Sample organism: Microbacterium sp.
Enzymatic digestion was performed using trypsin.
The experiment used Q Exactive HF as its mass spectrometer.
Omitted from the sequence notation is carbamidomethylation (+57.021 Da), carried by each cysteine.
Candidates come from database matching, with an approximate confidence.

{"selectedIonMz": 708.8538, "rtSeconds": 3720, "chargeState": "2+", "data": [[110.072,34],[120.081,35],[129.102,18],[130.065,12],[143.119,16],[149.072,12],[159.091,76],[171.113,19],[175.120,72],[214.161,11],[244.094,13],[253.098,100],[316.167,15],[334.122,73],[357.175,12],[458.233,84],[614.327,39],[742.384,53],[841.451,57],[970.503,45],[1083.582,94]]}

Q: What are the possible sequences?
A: {"WM[Oxidation]IEVQGVPADR": "secure"}

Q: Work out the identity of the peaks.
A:
* 175.12 = y1
* 458.23 = y4
* 614.33 = y6
* 742.38 = y7
* 841.45 = y8
* 970.50 = y9
* 1083.58 = y10
* 334.12 = b2
* 357.18 = EVQ internal
* 159.09 = imm. W

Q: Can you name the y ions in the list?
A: y1, y4, y6, y7, y8, y9 and y10.